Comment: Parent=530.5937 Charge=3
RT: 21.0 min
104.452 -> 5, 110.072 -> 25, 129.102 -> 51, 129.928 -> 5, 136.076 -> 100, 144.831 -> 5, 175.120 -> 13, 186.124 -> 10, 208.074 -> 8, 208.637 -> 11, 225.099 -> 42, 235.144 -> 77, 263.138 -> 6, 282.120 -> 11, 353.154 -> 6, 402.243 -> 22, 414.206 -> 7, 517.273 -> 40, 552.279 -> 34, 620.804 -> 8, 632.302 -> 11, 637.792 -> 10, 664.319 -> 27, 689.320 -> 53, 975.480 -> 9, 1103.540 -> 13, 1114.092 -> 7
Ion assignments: [(110.072, "imm. H"), (136.076, "imm. Y"), (175.120, "y1"), (186.124, "internal-GK"), (225.099, "internal-SH"), (235.144, "a2"), (263.138, "b2"), (282.120, "internal-SHG"), (353.154, "internal-SHGA"), (402.243, "y3"), (414.206, "y12+++"), (517.273, "y4"), (552.279, "y11++"), (620.804, "y12++"), (632.302, "y5"), (664.319, "y13++"), (689.320, "y6"), (975.480, "y9"), (1103.540, "y11")]
Best match: YVSHGATGKGN(+0.98)DQVR
Confidence in the match: 99%
Other contenders: none close
Mods: deamidation on N11
Mass error: -0.1 ppm
Share of listed intensity explained: 83%
Backbone bonds with an ion: 9 of 14
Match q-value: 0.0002
Species: Homo sapiens
Measured neutral mass: 1588.759 Da
Order taken from the database: Y1-V2, G5-A6, T7-K9, Q13-V14

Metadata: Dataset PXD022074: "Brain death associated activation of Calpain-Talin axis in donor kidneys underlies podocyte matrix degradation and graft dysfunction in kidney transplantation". The material is from Homo sapiens. Biopsies homogenised in RIPA with inhibitors; pools of five per outcome separated by SDS-PAGE, lanes cut into horizontal slices, in-gel reduction, alkylation and trypsin digestion; nano-UHPLC-MS/MS on Q Exactive HF, label-free. The sample: run type: fraction series; material: kidney cortex biopsy, pooled; fraction: gel slice 15. Proteins were subjected to digestion with trypsin. Instrument = Q Exactive HF.